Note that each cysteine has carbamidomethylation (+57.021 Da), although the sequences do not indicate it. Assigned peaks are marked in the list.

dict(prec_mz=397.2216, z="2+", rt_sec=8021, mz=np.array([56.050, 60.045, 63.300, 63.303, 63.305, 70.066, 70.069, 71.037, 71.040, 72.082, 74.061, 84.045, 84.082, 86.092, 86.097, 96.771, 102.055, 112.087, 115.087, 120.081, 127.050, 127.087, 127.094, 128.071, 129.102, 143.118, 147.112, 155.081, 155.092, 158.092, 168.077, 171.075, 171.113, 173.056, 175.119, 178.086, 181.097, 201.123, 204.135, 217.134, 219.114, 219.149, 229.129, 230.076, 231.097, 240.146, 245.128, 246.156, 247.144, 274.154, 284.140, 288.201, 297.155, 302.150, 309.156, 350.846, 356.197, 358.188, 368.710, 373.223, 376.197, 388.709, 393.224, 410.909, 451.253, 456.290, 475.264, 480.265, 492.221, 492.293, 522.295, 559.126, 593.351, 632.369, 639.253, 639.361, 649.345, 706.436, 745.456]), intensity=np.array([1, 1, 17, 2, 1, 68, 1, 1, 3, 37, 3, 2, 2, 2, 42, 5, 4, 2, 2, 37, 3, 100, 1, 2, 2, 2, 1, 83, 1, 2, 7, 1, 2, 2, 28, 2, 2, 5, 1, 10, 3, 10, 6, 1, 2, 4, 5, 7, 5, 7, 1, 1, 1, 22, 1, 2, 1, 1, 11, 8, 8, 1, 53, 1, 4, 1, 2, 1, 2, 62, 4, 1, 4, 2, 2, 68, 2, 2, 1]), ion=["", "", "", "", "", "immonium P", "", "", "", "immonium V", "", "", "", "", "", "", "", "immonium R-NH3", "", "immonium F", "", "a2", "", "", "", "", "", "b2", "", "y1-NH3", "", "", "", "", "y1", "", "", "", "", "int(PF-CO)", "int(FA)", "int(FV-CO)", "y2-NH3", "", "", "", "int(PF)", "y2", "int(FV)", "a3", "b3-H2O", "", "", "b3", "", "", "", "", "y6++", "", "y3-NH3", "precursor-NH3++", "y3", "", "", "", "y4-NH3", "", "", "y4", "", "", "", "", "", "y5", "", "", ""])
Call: GPFVFAR
P(correct): 0.98
PTMs: none
Elemental formula: C39H56N10O8
Monoisotopic mass: 792.4283 Da
Error: +0.5 ppm
Backbone bonds with an ion: 6 of 6
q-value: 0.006
Observed mass: 792.429 Da
Stretches of unproven order: none

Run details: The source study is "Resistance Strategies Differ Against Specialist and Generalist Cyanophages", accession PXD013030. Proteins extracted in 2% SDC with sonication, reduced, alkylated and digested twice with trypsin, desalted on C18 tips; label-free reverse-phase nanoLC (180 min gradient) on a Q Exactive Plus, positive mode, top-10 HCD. Protein digestion was performed with trypsin. Ion dissociation was performed by HCD.